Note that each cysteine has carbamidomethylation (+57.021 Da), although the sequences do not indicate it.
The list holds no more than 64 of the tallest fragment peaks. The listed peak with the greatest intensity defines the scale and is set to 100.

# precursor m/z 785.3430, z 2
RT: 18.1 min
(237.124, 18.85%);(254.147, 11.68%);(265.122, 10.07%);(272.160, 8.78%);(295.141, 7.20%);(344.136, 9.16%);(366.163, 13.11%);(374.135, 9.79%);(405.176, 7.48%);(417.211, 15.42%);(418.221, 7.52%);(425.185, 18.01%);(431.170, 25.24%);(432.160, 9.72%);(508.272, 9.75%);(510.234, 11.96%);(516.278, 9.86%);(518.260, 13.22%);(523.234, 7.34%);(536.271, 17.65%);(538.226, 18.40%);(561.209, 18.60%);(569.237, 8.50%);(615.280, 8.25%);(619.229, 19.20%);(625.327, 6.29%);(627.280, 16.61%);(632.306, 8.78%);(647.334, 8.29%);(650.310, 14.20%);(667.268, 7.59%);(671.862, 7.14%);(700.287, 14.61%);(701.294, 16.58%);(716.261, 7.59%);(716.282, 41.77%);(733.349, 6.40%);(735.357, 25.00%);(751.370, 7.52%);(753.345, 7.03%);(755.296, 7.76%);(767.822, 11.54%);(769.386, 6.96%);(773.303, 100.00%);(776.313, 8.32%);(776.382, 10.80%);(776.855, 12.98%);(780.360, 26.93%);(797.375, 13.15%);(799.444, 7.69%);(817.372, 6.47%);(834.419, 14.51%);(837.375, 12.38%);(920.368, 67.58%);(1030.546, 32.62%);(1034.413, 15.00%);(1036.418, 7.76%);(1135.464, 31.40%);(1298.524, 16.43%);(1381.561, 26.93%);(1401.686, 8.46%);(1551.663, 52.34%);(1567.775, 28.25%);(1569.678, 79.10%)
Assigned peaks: b3-H2O at 254.15 | b3 at 272.16 | y3 at 344.14 | int(TYT) at 366.16 | b4-H2O at 417.21 | y4 at 431.17 | a5 at 508.27 | b5-H2O at 518.26 | b5 at 536.27 | int(PGMSMG) at 561.21 | y6 at 619.23 | b6-H2O at 632.31 | b6 at 650.31 | y13++ at 700.29 | y7 at 716.28 | y8-H2O at 755.30 | a7 at 769.39 | y8 at 773.30 | b7-NH3 at 780.36 | b7 at 797.38 | b8-NH3 at 837.38 | y9 at 920.37 | y10 at 1034.41 | y11 at 1135.46 | y12 at 1298.52 | y13-H2O at 1381.56 | parent at 1569.68
Peptide: GITYTNFGPGMSMGH
Match confidence: 0.99
Modifications: none
Chemical formula: C68H100N18O21S2
Calculated mass: 1568.6752 Da
Share of listed intensity explained: 58%
Cleavages seen: 10 of 14
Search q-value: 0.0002
Protein match: Meso-diaminopimelate D-dehydrogenase (Amuc_0581, B2UPE1)
Organism: Akkermansia muciniphila

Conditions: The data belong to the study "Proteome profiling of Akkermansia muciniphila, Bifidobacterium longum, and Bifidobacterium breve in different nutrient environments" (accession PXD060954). Sample source (organism): Akkermansia muciniphila ATCC BAA-835. Recorded for this sample: strain: ATCC BAA-835; treatment: monoculture; medium: BHI base medium; material: cell pellet; time: 24 h. The enzyme used for digestion was trypsin. Instrument = timsTOF Pro.